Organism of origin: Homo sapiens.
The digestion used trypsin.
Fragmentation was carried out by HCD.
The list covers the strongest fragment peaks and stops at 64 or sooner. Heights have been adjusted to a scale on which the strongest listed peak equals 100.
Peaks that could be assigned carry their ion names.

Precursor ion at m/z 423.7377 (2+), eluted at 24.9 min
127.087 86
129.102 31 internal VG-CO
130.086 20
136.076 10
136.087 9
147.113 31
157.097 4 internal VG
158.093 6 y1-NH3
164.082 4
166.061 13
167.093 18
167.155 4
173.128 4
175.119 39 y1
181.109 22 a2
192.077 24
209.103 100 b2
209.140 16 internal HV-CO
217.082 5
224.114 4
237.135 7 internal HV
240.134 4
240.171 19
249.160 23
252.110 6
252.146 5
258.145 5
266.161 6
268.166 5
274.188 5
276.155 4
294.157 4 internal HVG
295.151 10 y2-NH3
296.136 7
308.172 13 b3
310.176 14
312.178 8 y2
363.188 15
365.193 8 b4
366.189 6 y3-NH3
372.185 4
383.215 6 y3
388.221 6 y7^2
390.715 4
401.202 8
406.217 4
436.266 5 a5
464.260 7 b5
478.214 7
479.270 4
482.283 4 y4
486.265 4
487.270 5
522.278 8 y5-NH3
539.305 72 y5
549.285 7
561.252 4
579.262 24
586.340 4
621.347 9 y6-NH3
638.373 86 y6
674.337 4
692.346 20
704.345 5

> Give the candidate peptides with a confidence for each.
AHVGVAHR
How sure: secure, 99%